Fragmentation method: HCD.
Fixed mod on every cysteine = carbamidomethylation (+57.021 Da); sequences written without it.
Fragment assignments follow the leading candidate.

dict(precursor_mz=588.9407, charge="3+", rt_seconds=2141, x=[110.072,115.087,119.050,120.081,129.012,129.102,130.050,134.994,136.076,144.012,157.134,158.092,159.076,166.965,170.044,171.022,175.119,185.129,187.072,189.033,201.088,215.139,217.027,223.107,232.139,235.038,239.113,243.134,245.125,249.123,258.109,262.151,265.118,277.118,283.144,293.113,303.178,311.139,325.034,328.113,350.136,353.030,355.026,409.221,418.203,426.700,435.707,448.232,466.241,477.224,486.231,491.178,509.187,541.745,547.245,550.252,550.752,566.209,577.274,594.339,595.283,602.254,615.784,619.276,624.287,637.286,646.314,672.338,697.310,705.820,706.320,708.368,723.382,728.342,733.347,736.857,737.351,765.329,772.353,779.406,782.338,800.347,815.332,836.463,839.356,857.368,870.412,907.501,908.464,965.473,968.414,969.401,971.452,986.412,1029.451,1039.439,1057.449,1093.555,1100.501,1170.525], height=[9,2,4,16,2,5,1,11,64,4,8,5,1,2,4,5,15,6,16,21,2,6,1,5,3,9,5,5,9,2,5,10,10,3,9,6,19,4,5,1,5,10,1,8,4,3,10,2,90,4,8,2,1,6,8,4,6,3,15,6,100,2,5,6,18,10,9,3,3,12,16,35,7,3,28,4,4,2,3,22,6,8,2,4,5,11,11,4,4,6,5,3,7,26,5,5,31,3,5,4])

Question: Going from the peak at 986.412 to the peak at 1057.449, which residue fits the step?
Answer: Observed difference: 71.037. Matching residue: alanine (A). Residue mass: 71.037.

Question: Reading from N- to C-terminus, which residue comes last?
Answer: Arginine [R].

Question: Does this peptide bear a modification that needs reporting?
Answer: None to report.

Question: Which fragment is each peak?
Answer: 120.081 imm(F), 136.076 imm(Y), 157.134 int. AL-CO, 158.092 y1-NH3, 159.076 int. GE-CO, 175.119 y1, 185.129 int. AL, 187.072 int. GE, 201.088 int. EA, 215.139 int. LE-CO, 243.134 int. LE, 245.125 y2-NH3, 258.109 int. GEA, 262.151 y2, 265.118 int. YE-CO, 293.113 int. YE, 350.136 int. YGE, 409.221 y3, 448.232 y4-H2O, 466.241 y4, 509.187 int. YEES, 550.252 b4, 577.274 y5-H2O, 595.283 y5, 619.276 b5-H2O, 637.286 b5, 708.368 y6, 772.353 a6, 779.406 y7, 782.338 b6-H2O, 800.347 b6, 839.356 b7-H2O, 857.368 b7, 965.473 y9, 986.412 b8, 1029.451 a9, 1039.439 b9-H2O, 1057.449 b9, 1170.525 b10

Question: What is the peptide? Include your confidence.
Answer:
1) KYEESYGEALEGFSR (99%)

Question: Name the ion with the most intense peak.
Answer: m/z 595.283 = y5; the last 5 residues (EGFSR), charge 1+.

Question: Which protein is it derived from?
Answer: Tetratricopeptide repeat protein 5 (TTC5, Q8N0Z6), residues 235 to 249.